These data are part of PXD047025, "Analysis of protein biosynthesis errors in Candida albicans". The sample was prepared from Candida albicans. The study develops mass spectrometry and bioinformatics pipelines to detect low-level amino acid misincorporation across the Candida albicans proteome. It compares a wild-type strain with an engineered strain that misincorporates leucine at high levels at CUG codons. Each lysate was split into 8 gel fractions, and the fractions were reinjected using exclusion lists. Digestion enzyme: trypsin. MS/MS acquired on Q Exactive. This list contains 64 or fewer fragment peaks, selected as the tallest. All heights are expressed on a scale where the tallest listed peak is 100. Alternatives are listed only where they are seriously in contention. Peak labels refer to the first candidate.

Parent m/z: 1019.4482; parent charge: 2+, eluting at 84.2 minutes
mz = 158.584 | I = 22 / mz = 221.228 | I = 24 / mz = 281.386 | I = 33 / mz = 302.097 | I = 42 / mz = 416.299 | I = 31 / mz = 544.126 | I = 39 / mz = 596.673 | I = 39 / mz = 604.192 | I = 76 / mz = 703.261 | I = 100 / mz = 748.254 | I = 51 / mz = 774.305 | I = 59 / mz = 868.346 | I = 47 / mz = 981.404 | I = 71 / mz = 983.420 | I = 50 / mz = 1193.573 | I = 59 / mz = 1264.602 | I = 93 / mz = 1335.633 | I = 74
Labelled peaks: 868.346 is y8; 981.404 is y9 +I; 1193.573 is y11 +LV; 1264.602 is y12 +A; 1335.633 is y13 +A; 604.192 is b5; 703.261 is b6 +V; 774.305 is b7 +A; 302.097 is internal DGE
Matches:
1. (ac)-MDGEEVAALVIDNGSGMC(cam)K: good, 90%
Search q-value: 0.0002